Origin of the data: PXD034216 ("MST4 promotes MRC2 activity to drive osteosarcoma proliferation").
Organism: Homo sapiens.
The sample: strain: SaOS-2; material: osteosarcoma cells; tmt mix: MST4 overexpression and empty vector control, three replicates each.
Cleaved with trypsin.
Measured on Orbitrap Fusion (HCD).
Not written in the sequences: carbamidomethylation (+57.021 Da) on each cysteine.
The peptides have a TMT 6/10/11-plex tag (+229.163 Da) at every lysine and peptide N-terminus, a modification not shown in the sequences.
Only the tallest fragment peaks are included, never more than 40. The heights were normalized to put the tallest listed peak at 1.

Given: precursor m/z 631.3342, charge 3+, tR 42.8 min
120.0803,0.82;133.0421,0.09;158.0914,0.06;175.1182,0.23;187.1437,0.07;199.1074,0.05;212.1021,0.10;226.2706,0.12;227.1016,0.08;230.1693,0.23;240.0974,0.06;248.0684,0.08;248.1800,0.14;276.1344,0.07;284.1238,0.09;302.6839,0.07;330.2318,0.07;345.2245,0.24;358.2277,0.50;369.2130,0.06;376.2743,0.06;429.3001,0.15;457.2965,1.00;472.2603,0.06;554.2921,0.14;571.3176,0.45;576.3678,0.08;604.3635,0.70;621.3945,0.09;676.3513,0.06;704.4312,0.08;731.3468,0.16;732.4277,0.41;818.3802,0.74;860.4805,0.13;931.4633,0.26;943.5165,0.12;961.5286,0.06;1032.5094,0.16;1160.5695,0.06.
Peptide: QVFQQTISCPEGLR - 99%
Formula: C79[13C]4H135N22[15N]O25S | Monoisotopic mass: 1890.9825 Da | Precursor mass error: -0.9 ppm | Cleavages seen: 11 of 13 | From protein: Interferon regulatory factor 3 (IRF3, Q14653) | Taxon: Homo sapiens | Order not fixed by the main ion series: P10-E11, G12-L13
Labelled peaks:
* 457.2965 = b2
* 120.0803 = imm(F)
* 818.3802 = y7
* 604.3635 = b3
* 358.2277 = b1
* 571.3176 = y5
* 732.4277 = b4
* 931.4633 = y8
* 345.2245 = y3
* 230.1693 = tag ion
* 175.1182 = y1
* 1032.5094 = y9
* 731.3468 = y6
* 429.3001 = a2
* 554.2921 = y5-NH3
* 860.4805 = b5
* 943.5165 = b6-H2O
* 133.0421 = imm(C(cam))
* 284.1238 = int. PEG
* 248.0684 = int. SC
* 704.4312 = a4
* 576.3678 = a3
* 227.1016 = int. PE
* 276.1344 = int. FQ
* 330.2318 = a1
* 158.0914 = y1-NH3
* 961.5286 = b6
* 1160.5695 = y10
* 199.1074 = int. PE-CO